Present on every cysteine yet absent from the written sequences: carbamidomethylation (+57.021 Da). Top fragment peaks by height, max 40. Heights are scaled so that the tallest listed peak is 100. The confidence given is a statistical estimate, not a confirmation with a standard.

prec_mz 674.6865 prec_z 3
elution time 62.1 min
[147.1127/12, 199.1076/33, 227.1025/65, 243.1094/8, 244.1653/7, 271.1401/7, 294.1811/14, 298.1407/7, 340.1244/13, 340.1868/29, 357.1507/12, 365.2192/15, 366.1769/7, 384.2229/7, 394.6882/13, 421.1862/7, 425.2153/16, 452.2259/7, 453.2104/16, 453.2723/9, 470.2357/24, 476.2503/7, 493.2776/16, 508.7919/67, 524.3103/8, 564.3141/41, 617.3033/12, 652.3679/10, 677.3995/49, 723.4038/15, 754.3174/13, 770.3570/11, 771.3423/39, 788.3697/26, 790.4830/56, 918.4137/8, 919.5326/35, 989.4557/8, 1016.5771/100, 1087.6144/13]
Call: QNNIFNGFAPEILAQAFK, very high, 99%
PTMs: none
Molecular formula: C94H140N24O26
Calculated monoisotopic mass: 2021.0371 Da
From protein: 12S seed storage protein CRB (CRB, P15456)
Organism: Arabidopsis thaliana
Observed mass: 2021.038 Da
Assignments: 1016.5771 y9, 508.7919 y9^2, 227.1025 int. PE, 790.4830 y7, 677.3995 y6, 564.3141 y5, 771.3423 b7-NH3, 919.5326 y8, 199.1076 int. PE-CO, 340.1868 int. PEI, 788.3697 b7, 470.2357 b4, 493.2776 y4, 453.2104 b4-NH3, 365.2192 y3, 294.1811 y2, 1087.6144 y10, 340.1244 b3-NH3, 357.1507 b3, 617.3033 b5, 147.1127 y1, 770.3570 b7-H2O, 652.3679 int. PEILAQ, 453.2723 int. PEIL, 918.4137 b8-NH3, 524.3103 int. PEILA, 989.4557 b9-NH3, 243.1094 b2, 384.2229 int. LAQA, 476.2503 y4-NH3, 298.1407 int. APE, 452.2259 b4-H2O, 271.1401 int. AQA

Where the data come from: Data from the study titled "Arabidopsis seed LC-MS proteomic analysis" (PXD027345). Sample: Arabidopsis thaliana. The sample: strain: Columbia-0; material: germinating seeds; genotype: wild type; extract: total protein, chloroform/methanol precipitation, tryptic digest. Proteins were proteolysed with trypsin. The instrument was Q Exactive HF, and the fragmentation method was HCD.